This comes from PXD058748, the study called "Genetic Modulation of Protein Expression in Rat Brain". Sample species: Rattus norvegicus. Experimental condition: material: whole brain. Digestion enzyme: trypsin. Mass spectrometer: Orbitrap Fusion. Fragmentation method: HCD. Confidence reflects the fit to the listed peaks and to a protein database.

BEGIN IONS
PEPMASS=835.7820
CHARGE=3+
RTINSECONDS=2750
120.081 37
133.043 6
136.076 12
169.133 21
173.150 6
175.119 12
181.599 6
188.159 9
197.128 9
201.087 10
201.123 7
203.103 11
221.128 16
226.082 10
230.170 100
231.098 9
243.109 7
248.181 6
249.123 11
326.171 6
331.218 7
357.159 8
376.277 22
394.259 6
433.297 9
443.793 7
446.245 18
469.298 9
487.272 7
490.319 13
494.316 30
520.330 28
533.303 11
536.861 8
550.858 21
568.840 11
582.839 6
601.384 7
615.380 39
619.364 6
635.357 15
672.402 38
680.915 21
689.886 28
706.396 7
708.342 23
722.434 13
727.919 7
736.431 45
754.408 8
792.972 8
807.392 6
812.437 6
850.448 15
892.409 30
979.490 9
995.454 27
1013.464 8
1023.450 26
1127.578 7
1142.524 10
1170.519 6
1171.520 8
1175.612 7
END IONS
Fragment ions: 201.087 -> y2-H2O; 230.170 -> tag ion; 394.259 -> b3++; 443.793 -> b4++; 494.316 -> b5++; 550.858 -> b6++; 615.380 -> b7++; 672.402 -> b8++; 727.919 -> b9-NH3++; 736.431 -> b9++; 792.972 -> b10++
Proposed sequence: (tmt)-AK(tmt)EVTLENQLQNMEVTEA
Confidence: high, 90%
Chemical formula: C101[13C]8H183N25[15N]2O37S; Theoretical neutral mass: 2504.3198 Da; Error: +1.7 ppm; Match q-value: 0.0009; Species: Rattus norvegicus; Observed mass: 2504.324 Da